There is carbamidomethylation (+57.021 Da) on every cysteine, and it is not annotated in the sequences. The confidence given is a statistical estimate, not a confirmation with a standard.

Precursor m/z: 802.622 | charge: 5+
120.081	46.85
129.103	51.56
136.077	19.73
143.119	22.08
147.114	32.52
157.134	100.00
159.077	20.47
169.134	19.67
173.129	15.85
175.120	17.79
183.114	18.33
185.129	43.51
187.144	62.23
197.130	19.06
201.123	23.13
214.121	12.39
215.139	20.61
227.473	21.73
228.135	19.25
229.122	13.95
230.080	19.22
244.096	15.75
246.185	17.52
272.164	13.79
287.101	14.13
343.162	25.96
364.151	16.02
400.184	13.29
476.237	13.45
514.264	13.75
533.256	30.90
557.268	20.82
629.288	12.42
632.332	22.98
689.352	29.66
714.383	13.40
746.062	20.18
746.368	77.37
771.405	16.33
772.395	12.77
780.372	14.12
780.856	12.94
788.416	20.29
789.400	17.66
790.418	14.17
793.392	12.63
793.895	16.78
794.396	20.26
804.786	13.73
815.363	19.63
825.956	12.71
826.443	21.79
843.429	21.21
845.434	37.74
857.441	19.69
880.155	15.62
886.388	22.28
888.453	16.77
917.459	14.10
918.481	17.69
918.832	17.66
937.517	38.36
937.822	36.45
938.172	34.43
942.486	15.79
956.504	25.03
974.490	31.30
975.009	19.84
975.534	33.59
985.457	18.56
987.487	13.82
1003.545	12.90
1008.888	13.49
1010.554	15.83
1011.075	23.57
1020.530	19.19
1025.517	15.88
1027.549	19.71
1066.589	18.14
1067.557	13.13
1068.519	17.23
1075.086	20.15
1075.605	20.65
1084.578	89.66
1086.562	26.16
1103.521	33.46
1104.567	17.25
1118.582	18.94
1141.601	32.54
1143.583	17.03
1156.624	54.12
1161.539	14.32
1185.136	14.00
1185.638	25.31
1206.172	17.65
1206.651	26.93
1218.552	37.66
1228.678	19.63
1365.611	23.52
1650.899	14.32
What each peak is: -
Interpretation: no confident match

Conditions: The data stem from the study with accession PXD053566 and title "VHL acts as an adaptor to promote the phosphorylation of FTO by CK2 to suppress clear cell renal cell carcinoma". The sample was prepared from Homo sapiens. The digesting enzyme was trypsin. Instrument and fragmentation method: Q Exactive HF, HCD.